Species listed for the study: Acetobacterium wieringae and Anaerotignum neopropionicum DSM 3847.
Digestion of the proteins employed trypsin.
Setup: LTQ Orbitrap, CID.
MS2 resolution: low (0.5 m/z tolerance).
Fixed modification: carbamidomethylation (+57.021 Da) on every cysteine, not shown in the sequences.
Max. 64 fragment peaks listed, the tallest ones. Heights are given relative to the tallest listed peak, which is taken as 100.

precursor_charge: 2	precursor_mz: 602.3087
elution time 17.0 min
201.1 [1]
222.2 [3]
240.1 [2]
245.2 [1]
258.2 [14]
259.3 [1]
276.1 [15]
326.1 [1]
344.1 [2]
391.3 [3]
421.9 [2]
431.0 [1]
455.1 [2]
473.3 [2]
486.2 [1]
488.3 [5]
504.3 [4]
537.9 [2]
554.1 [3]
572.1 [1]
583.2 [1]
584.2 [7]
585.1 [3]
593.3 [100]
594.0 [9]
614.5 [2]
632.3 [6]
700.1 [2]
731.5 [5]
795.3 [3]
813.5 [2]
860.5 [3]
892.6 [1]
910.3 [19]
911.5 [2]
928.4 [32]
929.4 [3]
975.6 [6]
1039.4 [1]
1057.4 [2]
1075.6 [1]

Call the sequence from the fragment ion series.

In neutral form, the 2+ precursor at m/z 602.3087 has a mass of 1202.603 Da.

Here is the y series, read from the C-terminus and starting from water plus a proton (19.018):
y2 276.1: +257.1 = a gap, perhaps A + W, or C(+57.02) + P, or E + K/Q, or R + T
y3 391.3: +115.2 = D
y4 504.3: +113.0 = L/I
y5 632.3: +128.0 = K/Q
y6 731.5: +99.2 = V
y7 860.5: +129.0 = E
y8 975.6: +115.1 = D
End of the y ladder to MH+: 228.0 = a gap, perhaps D + L/I, or E + V, or M + P, or N + N

b series | from N-terminus | start H+ (1.007):
b ion 928.4: +927.4 = an unassigned stretch
b ion 1057.4: +129.0 = E
MH+ - H2O - last b ion: 128.2 = K/Q

Partial sequence: <gap 228.0>DEV(K/Q)LDE(K/Q). L is written for L/I.

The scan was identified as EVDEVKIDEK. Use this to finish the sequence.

EV accounts for the 228.0 gap (calc. 228.111).
The peptide's calculated mass is 1202.603 Da.

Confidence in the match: 0.99
Explained peaks: y2-H2O 258.2 | y2 276.1 | y3 391.3 | y8^2+ 488.3 | y4 504.3 | precursor-H2O^2+ 593.3 | y5 632.3 | y6 731.5 | b7-H2O 795.3 | y7 860.5 | b8-H2O 910.3 | b8 928.4 | b8 iso1 929.4 | y8 975.6 | b9 1057.4